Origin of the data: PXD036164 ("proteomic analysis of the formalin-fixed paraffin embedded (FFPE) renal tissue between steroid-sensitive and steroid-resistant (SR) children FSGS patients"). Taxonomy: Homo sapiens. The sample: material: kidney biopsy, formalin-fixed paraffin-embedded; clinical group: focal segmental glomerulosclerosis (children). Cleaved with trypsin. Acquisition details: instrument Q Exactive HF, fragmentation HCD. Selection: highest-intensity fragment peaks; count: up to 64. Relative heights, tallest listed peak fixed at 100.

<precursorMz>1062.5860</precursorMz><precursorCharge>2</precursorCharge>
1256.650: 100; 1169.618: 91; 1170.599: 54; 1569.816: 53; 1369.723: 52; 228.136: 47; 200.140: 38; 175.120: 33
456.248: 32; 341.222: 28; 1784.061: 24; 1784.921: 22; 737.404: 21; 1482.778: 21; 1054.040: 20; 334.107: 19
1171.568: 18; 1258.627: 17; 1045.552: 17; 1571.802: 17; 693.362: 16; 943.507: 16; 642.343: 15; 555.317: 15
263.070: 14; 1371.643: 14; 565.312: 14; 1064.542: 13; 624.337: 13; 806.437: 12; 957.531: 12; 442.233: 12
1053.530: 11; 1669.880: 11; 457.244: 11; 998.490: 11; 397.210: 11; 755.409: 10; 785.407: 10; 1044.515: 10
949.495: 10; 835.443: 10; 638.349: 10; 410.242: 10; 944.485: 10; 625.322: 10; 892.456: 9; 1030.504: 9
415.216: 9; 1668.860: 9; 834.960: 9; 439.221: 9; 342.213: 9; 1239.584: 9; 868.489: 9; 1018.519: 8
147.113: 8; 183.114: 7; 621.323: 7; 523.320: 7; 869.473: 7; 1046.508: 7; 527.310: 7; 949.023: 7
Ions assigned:
y_1+ 175.120
a_2+ 200.140
b_2+ 228.136
b_3+ 341.222
b_4-NH3+ 439.221
b_4+ 456.248
b_5+ 555.317
y_4+ 565.312
b_6-H2O+ 624.337
b_6-NH3+ 625.322
b_6+ 642.343
y_5+ 693.362
y_13++ 785.407
y_6+ 806.437
y_14++ 834.960
y_15++ 892.456
y_7+ 943.507
y_16++ 949.023
y_9+ 1169.618
y_10+ 1256.650
y_11+ 1369.723
y_12+ 1482.778
y_13+ 1569.816
Shortlist: {"NLIDVSLLSPEHLQYLNR": "99%"}
Chemical formula: C95H154N26O29 | Calculated mass: 2123.1375 Da | Bond coverage: 13 of 17 | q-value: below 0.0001 | Taxon: Homo sapiens | Observed mass: 2123.157 Da